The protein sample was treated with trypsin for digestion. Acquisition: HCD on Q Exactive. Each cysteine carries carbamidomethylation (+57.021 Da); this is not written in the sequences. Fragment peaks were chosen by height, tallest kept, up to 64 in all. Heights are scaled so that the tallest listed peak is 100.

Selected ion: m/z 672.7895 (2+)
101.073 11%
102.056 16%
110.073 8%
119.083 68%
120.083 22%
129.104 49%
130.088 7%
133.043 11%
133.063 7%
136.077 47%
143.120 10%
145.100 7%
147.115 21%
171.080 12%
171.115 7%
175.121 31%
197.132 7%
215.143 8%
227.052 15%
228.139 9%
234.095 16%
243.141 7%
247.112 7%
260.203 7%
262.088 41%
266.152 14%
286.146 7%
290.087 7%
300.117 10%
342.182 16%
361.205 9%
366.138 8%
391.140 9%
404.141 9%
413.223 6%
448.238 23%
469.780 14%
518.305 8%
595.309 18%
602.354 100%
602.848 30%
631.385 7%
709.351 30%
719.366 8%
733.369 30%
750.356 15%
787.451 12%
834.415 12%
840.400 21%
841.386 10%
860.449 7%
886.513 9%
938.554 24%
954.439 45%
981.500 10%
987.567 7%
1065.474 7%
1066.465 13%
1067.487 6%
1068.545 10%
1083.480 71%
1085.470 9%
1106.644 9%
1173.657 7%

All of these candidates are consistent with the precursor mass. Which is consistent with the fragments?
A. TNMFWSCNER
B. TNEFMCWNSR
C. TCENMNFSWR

Option C. Tally of matched b and y ions: 1 for A, 1 for B and 8 for C.

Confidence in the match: very strong
What each peak is: 175.121: y1 +R; 361.205: y2 +W; 448.238: y3 +S; 595.309: y4 +F; 709.351: y5 +N; 840.400: y6 +M; 954.439: y7 +N; 1083.480: y8 +E; 262.088: b2 +TC; 391.140: b3 +E; 1065.474: y8-H2O; 1066.465: y8-NH3; 234.095: a2; 102.056: immonium E; 120.083: immonium F; 133.043: immonium C(cam)